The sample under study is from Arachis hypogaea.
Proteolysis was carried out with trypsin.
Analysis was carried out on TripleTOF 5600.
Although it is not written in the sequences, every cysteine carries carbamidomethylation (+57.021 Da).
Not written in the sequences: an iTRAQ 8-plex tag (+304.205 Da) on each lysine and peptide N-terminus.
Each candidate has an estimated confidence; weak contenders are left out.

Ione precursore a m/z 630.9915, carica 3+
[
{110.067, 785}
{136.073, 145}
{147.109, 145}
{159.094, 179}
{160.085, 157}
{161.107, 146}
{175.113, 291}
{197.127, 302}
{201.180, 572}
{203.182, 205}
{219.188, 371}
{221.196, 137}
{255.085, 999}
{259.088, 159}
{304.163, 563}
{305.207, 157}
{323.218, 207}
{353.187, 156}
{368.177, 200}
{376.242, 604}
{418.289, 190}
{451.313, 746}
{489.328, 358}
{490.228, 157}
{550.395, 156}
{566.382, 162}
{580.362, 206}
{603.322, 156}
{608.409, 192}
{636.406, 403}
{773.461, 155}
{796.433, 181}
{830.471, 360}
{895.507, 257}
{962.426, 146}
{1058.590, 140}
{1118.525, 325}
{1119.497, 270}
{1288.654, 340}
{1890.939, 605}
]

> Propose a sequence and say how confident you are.
ALFHGVEDDIADER [near certain]

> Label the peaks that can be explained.
y2 304.16, b2 489.33, y4 490.23, a3 608.41, b3 636.41, b4 773.46, b5 830.47, b7 1058.59, b9 1288.65

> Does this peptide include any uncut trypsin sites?
Missed cleavages: none.

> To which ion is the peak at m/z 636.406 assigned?
You are looking at b3 at m/z 636.406, which corresponds to the first 3 residues (ALF), charge 1+.

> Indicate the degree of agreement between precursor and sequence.
The theoretical value, m/z 630.9881, yields a relative error of +5.3 ppm.

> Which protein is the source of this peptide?
Coiled-coil domain-containing protein (Ahy_A08g041182, A0A445C1W5), residues 503 to 516.